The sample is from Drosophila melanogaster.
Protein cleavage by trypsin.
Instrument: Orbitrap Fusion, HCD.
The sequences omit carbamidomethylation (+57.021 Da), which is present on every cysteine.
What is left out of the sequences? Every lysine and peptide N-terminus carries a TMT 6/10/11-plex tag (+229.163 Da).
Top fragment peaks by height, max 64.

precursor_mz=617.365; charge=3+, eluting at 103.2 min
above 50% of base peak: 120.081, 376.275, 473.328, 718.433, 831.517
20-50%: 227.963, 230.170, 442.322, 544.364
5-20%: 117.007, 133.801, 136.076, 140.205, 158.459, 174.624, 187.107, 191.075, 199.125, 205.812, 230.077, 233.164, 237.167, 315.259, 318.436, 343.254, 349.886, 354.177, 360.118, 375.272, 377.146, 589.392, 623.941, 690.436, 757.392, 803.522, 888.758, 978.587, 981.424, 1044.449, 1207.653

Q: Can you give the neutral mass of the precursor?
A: Mass (neutral) 1849.073 Da, computed as (m/z − 1.00728) × 3.

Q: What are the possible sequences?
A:
1. IVFELFNDVAPK (secure, 99%)

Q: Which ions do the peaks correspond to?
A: y1 +K = 376.275 | y2 +P = 473.328 | y2^2 = 237.167 | y3 +A = 544.364 | b1 +I = 343.254 | b2 +V = 442.322 | b3 +F = 589.392 | b4 +E = 718.433 | b5 +L = 831.517 | b6 +F = 978.587 | b8 +ND = 1207.653 | a1 = 315.259 | a4 = 690.436 | a5 = 803.522 | int ND = 230.077 | int FND = 377.146 | F immonium = 120.081 | cleaved tag = 230.170

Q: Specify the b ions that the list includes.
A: b1, b2, b3, b4, b5, b6 and b8.

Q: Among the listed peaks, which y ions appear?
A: y1, y2 and y3.

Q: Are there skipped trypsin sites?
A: No.

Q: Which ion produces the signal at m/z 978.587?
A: mz=978.587; ion=b6; description=the first 6 residues (IVFELF), charge 1+